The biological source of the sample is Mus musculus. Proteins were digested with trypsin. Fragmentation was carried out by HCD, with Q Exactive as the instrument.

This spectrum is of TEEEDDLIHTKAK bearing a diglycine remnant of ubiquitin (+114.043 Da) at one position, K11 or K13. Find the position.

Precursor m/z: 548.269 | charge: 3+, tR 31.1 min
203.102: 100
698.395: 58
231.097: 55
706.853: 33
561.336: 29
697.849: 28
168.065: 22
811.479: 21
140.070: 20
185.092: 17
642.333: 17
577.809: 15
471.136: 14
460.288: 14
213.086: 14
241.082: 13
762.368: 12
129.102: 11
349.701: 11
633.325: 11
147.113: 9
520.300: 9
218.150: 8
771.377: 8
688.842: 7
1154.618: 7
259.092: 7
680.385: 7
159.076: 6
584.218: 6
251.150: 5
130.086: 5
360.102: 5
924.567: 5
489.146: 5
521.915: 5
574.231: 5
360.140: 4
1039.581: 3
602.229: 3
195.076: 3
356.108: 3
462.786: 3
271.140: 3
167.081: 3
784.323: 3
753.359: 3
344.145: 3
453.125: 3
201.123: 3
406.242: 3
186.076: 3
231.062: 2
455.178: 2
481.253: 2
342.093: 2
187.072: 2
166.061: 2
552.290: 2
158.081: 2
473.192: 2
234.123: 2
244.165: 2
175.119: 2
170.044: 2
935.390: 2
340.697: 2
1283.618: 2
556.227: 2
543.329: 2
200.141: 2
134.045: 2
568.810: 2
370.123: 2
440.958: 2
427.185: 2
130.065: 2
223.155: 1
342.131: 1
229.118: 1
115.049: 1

The modification is assigned to K11: TEEEDDLIHTK[GG]AK. Ion evidence (y1 at 147.113 and y2 at 218.150) fits K11, not K13.

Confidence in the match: 99%
Explained peaks: 147.113 [y1 +K], 218.150 [y2 +A], 460.288 [y3 +K[GG]], 561.336 [y4 +T], 698.395 [y5 +H], 349.701 [y5^2], 811.479 [y6 +I], 406.242 [y6^2], 924.567 [y7 +L], 462.786 [y7^2], 1039.581 [y8 +D], 520.300 [y8^2], 1154.618 [y9 +D], 577.809 [y9^2], 642.333 [y10^2 +E], 706.853 [y11^2 +E], 771.377 [y12^2 +E], 231.097 [b2 +TE], 360.140 [b3 +E], 129.102 [y1-H2O], 130.086 [y1-NH3], 200.141 [y2-H2O], 201.123 [y2-NH3], 543.329 [y4-H2O], 680.385 [y5-H2O], 340.697 [y5-H2O^2], 568.810 [y9-H2O^2], 633.325 [y10-H2O^2], 697.849 [y11-H2O^2], 762.368 [y12-H2O^2], 213.086 [b2-H2O], 342.131 [b3-H2O], 203.102 [a2], 223.155 [IH-CO internal], 229.118 [DL internal], 231.062 [DD internal], 241.082 [EE-H2O internal], 251.150 [IH internal], 259.092 [EE internal], 342.093 [EDD-H2O internal], 344.145 [DDL internal], 360.102 [EDD internal], 473.192 [EDDL internal], 481.253 [HTK[GG] internal], 489.146 [EEDD internal], 552.290 [HTK[GG]A internal]